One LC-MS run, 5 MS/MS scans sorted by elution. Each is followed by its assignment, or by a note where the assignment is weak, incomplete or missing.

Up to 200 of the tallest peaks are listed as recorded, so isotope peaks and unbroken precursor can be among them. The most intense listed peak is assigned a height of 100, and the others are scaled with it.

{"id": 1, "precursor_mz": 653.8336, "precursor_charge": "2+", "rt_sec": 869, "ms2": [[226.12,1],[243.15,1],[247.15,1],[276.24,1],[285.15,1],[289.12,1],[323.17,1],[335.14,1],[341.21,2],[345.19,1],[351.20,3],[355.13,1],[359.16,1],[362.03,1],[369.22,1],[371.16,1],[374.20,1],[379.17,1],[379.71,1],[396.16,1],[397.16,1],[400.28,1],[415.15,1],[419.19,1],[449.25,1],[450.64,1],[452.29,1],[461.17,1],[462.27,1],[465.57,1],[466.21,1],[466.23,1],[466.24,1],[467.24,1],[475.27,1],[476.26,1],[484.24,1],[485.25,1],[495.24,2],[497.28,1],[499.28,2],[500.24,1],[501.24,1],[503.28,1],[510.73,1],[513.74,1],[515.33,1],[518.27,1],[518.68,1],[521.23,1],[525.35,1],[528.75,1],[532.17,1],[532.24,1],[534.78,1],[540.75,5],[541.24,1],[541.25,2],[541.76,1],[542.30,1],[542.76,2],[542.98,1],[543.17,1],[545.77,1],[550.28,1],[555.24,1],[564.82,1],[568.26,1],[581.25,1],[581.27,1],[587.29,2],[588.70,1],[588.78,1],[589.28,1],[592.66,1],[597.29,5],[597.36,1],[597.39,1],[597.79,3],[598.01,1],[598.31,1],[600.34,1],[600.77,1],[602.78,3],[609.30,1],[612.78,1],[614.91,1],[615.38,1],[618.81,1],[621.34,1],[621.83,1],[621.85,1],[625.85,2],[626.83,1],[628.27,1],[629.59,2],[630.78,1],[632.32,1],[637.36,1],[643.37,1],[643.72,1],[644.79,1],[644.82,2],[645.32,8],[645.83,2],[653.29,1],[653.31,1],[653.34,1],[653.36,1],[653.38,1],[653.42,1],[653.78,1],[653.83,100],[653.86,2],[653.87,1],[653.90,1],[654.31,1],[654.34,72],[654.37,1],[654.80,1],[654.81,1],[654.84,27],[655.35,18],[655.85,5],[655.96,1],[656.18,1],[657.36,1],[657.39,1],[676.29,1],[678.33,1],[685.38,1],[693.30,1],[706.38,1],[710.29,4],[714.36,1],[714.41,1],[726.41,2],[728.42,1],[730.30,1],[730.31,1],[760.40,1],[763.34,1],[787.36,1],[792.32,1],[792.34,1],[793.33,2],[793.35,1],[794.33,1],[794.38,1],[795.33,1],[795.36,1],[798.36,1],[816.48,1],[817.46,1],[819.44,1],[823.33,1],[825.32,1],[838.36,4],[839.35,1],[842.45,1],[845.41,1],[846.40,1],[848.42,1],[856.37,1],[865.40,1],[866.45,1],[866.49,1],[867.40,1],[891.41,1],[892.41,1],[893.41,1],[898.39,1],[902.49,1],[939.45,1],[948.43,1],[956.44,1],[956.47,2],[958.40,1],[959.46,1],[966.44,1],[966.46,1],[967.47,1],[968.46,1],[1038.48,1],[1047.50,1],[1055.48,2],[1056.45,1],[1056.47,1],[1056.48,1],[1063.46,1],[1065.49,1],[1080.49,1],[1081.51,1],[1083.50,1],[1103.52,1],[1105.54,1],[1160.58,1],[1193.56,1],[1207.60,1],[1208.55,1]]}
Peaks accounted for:
precursor(2+): 653.83
precursor-NH3(2+): 645.32
y9(2+): 540.75
y10(2+): 597.29
y6: 710.29
y7: 838.36
y3: 351.20
y10(2+) isotope: 597.79
b6: 726.41
precursor-H2O(2+): 644.82
b3: 341.21
b8: 956.47
y9: 1080.49
internal NKQQ[+0.9840]: 500.24
y10-NH3(2+): 588.78
y9-NH3(2+): 532.24
y4: 466.23
y5: 581.25
y8: 966.44
b10: 1160.58
internal NKQQ[+0.9840] isotope: 501.24
b5: 597.36
b4-NH3: 452.29
b8-NH3: 939.45
y8-H2O: 948.43
y9-NH3: 1063.46
b9: 1103.52
y10: 1193.56
Candidates, best first:
1. ILNKQQ[+0.9840]DDFGK, 99%

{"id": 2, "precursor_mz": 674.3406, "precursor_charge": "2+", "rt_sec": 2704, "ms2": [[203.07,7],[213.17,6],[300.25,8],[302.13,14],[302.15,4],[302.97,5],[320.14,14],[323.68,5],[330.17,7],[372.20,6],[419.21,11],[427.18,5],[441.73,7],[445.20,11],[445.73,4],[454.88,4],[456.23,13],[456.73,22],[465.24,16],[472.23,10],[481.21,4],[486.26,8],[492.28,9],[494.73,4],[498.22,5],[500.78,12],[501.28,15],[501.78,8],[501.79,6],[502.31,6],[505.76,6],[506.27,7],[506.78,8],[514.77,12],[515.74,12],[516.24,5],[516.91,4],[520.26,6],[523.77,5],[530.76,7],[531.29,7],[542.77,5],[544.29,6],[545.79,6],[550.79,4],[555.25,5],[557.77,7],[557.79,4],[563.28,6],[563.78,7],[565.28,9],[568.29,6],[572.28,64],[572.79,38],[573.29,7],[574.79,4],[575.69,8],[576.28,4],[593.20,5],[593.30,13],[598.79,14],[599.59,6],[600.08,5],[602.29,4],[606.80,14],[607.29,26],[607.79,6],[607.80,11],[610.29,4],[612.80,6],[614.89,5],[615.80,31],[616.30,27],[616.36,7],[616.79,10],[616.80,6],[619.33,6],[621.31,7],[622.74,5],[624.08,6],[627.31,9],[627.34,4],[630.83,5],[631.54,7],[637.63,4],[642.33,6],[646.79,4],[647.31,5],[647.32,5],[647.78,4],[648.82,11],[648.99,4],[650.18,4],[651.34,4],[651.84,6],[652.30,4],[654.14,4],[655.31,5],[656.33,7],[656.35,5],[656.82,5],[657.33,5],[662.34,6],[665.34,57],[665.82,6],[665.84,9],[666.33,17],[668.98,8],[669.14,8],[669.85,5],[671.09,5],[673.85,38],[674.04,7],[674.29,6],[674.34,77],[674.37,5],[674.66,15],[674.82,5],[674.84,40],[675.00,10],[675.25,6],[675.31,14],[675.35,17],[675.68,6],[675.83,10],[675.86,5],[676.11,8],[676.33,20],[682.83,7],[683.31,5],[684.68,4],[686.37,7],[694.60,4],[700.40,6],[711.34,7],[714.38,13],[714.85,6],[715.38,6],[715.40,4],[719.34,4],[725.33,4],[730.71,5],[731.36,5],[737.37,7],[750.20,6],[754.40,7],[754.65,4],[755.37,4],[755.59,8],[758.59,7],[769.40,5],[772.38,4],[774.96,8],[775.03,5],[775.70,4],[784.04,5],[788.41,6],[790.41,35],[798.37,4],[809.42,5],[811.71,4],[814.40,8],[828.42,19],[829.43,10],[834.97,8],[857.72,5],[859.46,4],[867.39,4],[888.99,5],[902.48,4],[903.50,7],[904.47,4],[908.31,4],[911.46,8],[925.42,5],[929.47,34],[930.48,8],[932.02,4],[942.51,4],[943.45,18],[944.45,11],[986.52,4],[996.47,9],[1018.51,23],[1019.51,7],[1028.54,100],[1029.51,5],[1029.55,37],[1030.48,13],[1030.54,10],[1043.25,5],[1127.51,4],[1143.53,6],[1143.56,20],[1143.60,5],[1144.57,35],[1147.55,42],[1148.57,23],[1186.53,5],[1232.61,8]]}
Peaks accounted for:
b9: 1028.54
precursor(2+): 674.34
b10(2+): 572.28
precursor-H2O(2+): 665.34
y10: 1147.55
b10(2+) isotope: 572.79
b9 isotope: 1029.55
y7: 790.41
b8: 929.47
b11(2+): 615.80
b11(2+) isotope: 616.30
b11-NH3(2+): 607.29
y9: 1018.51
b10: 1143.56
b7: 828.42
b8(2+): 465.24
y3: 320.14
y3-H2O: 302.13
b11-H2O(2+): 606.80
b6: 714.38
b8-H2O(2+): 456.23
b9(2+): 514.77
y4: 419.21
b4: 445.20
b7 isotope: 829.43
precursor-H2O(2+) isotope: 665.84
y10-H2O(2+): 565.28
b8 isotope: 930.48
b8-H2O: 911.46
y9 isotope: 1019.51
b10-H2O(2+) isotope: 563.78
y8: 903.50
b9-NH3(2+): 506.27
b3: 330.17
b10(2+) 2nd isotope: 573.29
b9-H2O(2+): 505.76
b11-NH3(2+) isotope: 607.79
b11(2+) 2nd isotope: 616.80
b10-H2O(2+): 563.28
b6 isotope: 715.38
internal RNT: 372.20
precursor-NH3(2+): 665.82
y5: 520.26
b4-H2O: 427.18
y11(2+): 630.83
y7-H2O: 772.38
Candidates, best first:
1. SIEDLRNTVDSV, 99%

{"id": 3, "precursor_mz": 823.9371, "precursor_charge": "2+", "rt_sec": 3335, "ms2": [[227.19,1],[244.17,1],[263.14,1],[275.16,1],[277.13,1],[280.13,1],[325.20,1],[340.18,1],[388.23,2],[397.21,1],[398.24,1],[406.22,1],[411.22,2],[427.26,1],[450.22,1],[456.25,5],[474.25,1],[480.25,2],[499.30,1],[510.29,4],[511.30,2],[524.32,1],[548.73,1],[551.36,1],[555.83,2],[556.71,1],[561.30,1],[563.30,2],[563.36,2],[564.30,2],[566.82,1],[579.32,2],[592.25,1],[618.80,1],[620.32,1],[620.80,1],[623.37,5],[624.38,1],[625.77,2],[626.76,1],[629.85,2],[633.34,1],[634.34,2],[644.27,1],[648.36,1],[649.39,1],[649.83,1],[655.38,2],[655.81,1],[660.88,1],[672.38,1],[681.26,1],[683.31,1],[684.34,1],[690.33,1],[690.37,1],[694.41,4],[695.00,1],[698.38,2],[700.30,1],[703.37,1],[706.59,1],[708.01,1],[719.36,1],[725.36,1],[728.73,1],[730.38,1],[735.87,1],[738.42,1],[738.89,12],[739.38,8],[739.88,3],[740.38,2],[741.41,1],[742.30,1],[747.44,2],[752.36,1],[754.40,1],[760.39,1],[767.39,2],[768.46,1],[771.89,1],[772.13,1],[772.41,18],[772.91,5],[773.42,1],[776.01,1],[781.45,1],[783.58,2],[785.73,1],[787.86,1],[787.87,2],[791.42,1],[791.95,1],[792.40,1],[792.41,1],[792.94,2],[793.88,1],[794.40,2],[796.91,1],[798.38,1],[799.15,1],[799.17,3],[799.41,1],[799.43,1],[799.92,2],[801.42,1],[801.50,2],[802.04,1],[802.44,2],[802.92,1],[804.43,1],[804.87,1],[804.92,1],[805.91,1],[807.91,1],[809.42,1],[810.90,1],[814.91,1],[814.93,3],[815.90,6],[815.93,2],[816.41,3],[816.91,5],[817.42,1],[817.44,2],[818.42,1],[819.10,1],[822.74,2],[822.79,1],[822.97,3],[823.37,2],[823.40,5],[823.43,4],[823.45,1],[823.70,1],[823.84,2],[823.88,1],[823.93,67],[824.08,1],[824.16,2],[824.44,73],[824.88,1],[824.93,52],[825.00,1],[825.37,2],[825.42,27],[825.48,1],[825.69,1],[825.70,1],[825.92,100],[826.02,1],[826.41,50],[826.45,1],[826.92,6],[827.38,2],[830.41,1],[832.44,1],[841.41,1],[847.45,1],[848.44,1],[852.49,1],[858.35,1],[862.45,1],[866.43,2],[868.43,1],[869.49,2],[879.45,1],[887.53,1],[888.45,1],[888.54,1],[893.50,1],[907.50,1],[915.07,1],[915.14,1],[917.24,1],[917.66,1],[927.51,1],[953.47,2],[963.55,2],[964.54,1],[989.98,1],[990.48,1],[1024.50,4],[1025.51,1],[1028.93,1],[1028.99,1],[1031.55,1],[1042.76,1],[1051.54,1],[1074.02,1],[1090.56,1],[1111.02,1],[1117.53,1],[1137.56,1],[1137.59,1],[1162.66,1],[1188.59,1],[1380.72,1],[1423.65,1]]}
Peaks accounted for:
precursor(2+) isotope: 824.44
precursor(2+): 823.93
y14(2+): 738.89
y14(2+) isotope: 739.38
b5: 623.37
b4: 510.29
b6: 694.41
y10: 1024.50
y14(2+) 2nd isotope: 739.88
precursor-H2O(2+): 814.93
y8-CH4SO: 802.44
b4 isotope: 511.30
y14(2+) 3rd isotope: 740.38
y8: 866.43
y5: 563.30
y11: 1137.59
y10 isotope: 1025.51
b7: 781.45
b5 isotope: 624.38
y14-NH3(2+): 730.38
Candidates, best first:
1. [+57.0215]-IPELLASGM[+15.9949]VDSLTK, 40%

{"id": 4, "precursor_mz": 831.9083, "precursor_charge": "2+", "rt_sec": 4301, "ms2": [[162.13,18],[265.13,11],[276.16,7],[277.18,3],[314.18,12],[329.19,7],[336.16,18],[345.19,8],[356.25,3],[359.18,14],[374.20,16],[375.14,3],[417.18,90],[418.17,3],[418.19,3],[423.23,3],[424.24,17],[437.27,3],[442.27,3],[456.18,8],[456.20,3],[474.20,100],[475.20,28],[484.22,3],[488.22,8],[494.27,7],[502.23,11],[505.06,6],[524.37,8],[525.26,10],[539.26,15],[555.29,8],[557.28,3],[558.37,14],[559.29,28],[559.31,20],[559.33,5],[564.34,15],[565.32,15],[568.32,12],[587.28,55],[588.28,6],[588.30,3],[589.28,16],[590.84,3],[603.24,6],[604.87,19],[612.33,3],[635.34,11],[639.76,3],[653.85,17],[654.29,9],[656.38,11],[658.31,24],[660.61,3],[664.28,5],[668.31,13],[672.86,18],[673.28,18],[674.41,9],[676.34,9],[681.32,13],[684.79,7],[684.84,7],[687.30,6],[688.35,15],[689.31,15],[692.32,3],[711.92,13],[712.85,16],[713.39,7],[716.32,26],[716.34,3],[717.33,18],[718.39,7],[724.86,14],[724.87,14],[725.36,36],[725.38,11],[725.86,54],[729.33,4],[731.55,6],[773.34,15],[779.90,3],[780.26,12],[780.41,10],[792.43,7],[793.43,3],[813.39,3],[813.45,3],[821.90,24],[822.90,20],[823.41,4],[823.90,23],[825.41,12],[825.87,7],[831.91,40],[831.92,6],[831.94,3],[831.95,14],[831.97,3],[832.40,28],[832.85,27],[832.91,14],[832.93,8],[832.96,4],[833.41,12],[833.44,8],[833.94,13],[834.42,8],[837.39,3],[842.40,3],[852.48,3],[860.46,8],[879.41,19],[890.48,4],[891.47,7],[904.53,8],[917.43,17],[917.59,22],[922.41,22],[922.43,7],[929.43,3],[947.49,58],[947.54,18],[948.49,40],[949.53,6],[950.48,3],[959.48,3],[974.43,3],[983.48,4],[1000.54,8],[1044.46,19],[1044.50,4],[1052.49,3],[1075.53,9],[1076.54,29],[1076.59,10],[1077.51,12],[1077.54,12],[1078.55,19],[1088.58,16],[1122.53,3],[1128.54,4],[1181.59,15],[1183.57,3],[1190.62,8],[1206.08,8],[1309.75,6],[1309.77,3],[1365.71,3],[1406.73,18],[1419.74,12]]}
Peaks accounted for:
b4: 474.20
b3: 417.18
y9: 947.49
b5: 587.28
y9 isotope: 948.49
precursor(2+): 831.91
y10: 1076.54
a5: 559.29
b4 isotope: 475.20
b6: 716.32
y5: 565.32
b7: 773.34
y13(2+): 724.86
y10 isotope: 1077.54
internal W[+15.9949]GIE: 502.23
b4-H2O: 456.18
y2: 276.16
y4: 494.27
y8: 890.48
b9: 983.48
y3: 423.23
y13-NH3(2+): 716.34
b3 isotope: 418.19
y7: 793.43
Candidates, best first:
1. DVW[+15.9949]GIEGPIDAAFTR, 90%

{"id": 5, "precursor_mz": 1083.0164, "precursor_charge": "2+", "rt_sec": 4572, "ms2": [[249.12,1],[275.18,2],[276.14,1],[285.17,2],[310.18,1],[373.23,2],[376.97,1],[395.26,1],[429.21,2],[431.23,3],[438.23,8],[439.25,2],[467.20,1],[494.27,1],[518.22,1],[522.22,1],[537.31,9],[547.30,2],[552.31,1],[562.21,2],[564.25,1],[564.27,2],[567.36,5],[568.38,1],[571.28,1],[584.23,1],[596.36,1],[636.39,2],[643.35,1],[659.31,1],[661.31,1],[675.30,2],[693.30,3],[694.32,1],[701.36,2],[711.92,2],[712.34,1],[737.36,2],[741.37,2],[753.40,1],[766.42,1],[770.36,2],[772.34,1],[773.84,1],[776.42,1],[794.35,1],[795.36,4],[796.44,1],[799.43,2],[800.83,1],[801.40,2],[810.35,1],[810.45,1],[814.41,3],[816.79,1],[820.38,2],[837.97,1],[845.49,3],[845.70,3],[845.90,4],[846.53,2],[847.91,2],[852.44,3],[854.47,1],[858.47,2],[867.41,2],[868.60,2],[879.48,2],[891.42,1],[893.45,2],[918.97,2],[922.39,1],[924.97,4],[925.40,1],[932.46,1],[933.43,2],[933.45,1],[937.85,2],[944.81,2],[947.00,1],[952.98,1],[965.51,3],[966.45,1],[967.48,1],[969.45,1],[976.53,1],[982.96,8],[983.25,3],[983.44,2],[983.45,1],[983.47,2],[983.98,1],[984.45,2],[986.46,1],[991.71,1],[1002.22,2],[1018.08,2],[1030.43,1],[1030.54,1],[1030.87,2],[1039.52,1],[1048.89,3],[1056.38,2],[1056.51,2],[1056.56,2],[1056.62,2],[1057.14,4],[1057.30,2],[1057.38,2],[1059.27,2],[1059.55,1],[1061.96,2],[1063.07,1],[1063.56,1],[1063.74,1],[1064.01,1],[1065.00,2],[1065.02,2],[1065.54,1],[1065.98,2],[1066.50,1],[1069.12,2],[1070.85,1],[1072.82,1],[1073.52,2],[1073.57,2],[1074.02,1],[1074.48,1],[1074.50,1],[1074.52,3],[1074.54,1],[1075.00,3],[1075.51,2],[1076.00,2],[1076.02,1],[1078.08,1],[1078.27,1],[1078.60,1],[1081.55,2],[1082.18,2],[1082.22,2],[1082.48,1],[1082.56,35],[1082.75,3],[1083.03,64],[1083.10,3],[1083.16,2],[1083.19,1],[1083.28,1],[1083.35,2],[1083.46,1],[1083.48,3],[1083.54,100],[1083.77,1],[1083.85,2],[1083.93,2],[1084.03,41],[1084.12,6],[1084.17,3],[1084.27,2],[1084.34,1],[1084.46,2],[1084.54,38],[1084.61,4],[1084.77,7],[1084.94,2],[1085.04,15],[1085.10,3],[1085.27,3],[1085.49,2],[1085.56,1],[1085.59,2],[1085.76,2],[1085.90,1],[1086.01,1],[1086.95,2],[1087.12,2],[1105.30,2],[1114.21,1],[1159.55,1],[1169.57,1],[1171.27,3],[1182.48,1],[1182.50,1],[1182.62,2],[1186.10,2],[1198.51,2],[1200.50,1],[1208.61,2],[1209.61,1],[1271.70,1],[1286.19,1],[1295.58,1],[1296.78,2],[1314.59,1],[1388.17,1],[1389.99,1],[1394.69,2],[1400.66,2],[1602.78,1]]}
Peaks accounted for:
y5: 537.31
y17(2+): 982.96
y4: 438.23
precursor-NH3(2+) isotope: 1075.00
b4-H2O: 431.23
y9: 965.51
y8: 852.44
b6: 693.30
precursor-NH3(2+) 2nd isotope: 1075.51
b6-H2O: 675.30
b5: 564.27
y11: 1208.61
y3: 275.18
b9: 1085.49
y14(2+): 801.40
precursor-NH3(2+): 1074.50
b10: 1200.50
y17(2+) isotope: 983.45
y18(2+): 1039.52
b11-H2O: 1295.58
y11 isotope: 1209.61
b7: 794.35
b10-H2O: 1182.48
Candidates, best first:
1. SITFN[+0.9840]ETYQDISEVVYGAK, 98%

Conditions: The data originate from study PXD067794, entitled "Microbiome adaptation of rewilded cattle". Source organism: Bos taurus. Experimental condition: material: feces; setting: rewilded free-ranging herd, forest and coastal foraging; extract: microbial cell protein, in-gel tryptic digest. Digestion enzyme: trypsin. The mass spectrometer used for acquisition was timsTOF Pro.